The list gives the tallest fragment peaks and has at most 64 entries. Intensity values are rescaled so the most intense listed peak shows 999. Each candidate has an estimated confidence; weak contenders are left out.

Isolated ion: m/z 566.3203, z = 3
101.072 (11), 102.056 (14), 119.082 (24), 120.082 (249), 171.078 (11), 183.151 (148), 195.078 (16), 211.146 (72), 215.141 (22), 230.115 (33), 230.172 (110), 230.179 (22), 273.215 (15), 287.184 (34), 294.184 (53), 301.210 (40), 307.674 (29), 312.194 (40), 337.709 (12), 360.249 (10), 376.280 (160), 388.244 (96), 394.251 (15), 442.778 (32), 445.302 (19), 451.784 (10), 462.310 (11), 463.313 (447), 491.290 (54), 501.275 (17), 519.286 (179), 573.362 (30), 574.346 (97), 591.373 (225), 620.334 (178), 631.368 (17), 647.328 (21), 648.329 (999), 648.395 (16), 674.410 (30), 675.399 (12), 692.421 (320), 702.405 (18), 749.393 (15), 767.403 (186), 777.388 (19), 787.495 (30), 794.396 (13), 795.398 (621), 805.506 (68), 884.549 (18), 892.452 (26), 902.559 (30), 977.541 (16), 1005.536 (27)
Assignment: (tmt)-ASMEFPLTQSK(tmt)
Conf.: very high, 99%
Modifications: a TMT 6/10/11-plex tag on the N-terminus and a TMT 6/10/11-plex tag on K11
Precursor error: +7.0 ppm
Cleavages seen: 10 of 10
From protein: Urocanate reductase (Dhaf_4309, B8FUP4)
Protein positions: 399-409
Protein's organism: Desulfitobacterium hafniense
Measured neutral mass: 1695.939 Da
Peak assignments: 101.072 -> imm(Q) | 102.056 -> imm(E) | 120.082 -> imm(F) | 183.151 -> int(PL-CO) | 211.146 -> int(PL) | 215.141 -> int(LT) | 230.115 -> int(TQ) | 230.172 -> intact tag | 273.215 -> a1+ | 287.184 -> y3-H2O++ | 294.184 -> int(PLT-H2O) | 301.210 -> b1+ | 312.194 -> int(PLT) | 337.709 -> y4-H2O++ | 360.249 -> a2+ | 376.280 -> y1+ | 388.244 -> b2+ | 394.251 -> y5-H2O++ | 442.778 -> y6-H2O++ | 445.302 -> y2-H2O+ | 451.784 -> y6++ | 463.313 -> y2+ | 491.290 -> a3+ | 501.275 -> b3-H2O+ | 519.286 -> b3+ | 573.362 -> y3-H2O+ | 574.346 -> y3-NH3+ | 591.373 -> y3+ | 620.334 -> a4+ | 648.329 -> b4+ | 674.410 -> y4-H2O+ | 675.399 -> y4-NH3+ | 692.421 -> y4+ | 767.403 -> a5+ | 777.388 -> b5-H2O+ | 787.495 -> y5-H2O+ | 795.398 -> b5+ | 805.506 -> y5+ | 884.549 -> y6-H2O+ | 892.452 -> b6+ | 902.559 -> y6+ | 977.541 -> a7+ | 1005.536 -> b7+

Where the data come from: Sampled organism(s): Desulfitobacterium hafniense DCB-2. Sample conditions: strain: DCB-2; material: cells; extract: OFF-Gel peptide fraction; fraction: 07. Proteolytic enzyme: trypsin. Measured on Orbitrap Fusion Lumos (HCD).